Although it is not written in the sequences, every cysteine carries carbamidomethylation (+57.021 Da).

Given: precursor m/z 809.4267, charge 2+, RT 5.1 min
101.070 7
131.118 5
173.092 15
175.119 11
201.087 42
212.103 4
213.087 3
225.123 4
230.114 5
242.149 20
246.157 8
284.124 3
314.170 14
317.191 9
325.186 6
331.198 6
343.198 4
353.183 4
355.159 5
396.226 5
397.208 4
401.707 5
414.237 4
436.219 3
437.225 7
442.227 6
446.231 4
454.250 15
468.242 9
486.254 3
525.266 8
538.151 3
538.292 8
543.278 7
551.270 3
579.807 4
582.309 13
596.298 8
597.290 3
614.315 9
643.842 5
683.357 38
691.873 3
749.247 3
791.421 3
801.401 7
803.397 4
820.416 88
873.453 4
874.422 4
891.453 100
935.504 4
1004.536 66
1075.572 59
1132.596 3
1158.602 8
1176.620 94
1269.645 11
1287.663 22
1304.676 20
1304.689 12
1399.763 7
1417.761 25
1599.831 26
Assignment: AELQTALAHTQHAAR
Confidence: 99%
Formula: C68H112N24O22 | Monoisotopic mass: 1616.8383 Da | Explained intensity: 86% | Bonds covered: 13 of 14 | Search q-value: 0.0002 | Residues whose order the peaks leave open: A1-E2
Interpreted peaks: 101.070 -> imm(Q), 173.092 -> a(2), 175.119 -> y(1), 201.087 -> b(2), 212.103 -> QT-H2O internal, 230.114 -> QT internal, 242.149 -> LQ internal, 246.157 -> y(2), 314.170 -> b(3), 317.191 -> y(3), 325.186 -> LQT-H2O internal, 343.198 -> LQT internal, 401.707 -> y(7)-H2O 2+, 414.237 -> a(4), 437.225 -> y(4)-NH3, 442.227 -> b(4), 446.231 -> y(8) 2+, 454.250 -> y(4), 525.266 -> b(5)-H2O, 538.292 -> y(10) 2+, 543.278 -> b(5), 579.807 -> y(11)-H2O 2+, 582.309 -> y(5), 596.298 -> b(6)-H2O, 597.290 -> b(6)-NH3, 614.315 -> b(6), 643.842 -> y(12)-H2O 2+, 683.357 -> y(6), 803.397 -> y(7)-NH3, 820.416 -> y(7), 873.453 -> y(8)-H2O, 874.422 -> y(8)-NH3, 891.453 -> y(8), 935.504 -> b(9), 1004.536 -> y(9), 1075.572 -> y(10), 1158.602 -> y(11)-H2O, 1176.620 -> y(11), 1287.663 -> y(12)-NH3, 1304.676 -> y(12), 1399.763 -> y(13)-H2O, 1417.761 -> y(13)

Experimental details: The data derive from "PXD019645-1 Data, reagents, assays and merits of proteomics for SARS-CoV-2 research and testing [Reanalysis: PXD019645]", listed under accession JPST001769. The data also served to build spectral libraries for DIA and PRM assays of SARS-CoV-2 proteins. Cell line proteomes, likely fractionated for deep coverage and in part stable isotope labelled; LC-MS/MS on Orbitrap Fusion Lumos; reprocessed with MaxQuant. The protease used was trypsin. MS/MS acquired on Orbitrap Fusion Lumos.